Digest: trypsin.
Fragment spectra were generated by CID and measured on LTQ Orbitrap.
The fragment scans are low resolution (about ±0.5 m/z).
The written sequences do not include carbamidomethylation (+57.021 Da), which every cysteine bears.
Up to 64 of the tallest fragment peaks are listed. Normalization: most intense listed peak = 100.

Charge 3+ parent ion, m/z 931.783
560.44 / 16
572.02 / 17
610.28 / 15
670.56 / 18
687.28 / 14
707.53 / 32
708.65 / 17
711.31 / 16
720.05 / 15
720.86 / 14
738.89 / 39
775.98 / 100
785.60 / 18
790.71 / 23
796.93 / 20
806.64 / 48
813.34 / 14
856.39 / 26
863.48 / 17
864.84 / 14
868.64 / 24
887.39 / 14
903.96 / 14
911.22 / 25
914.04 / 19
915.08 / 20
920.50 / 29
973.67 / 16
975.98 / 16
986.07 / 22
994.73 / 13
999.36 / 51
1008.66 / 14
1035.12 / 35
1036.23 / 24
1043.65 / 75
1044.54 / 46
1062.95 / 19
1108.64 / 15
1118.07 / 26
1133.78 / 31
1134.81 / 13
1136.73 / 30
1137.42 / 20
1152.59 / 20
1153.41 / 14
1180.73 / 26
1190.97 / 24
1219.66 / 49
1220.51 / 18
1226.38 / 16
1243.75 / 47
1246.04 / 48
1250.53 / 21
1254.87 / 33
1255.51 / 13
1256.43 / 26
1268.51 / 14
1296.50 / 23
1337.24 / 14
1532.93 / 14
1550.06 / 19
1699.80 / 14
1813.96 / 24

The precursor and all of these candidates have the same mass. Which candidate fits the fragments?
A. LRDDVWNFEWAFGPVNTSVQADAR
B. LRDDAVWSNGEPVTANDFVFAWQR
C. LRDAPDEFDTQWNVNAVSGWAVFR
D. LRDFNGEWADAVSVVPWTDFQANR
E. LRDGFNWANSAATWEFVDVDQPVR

It is B, LRDDAVWSNGEPVTANDFVFAWQR. b and y ions matched: 4 for A, 16 for B, 3 for C, 2 for D and 0 for E.

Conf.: 99%
Fragment matches: y4+ = 560.44 | y5+ = 707.53 | y13++ = 775.98 | y18++ = 1062.95 | b6+ = 670.56 | b7+ = 856.39 | b11+ = 1243.75 | b16++ = 863.48 | b18++ = 994.73 | b22++ = 1246.04 | b19-H2O++ = 1035.12 | b20-H2O++ = 1108.64 | y6+ or b15++ = 806.64 | y5+ isotope = 708.65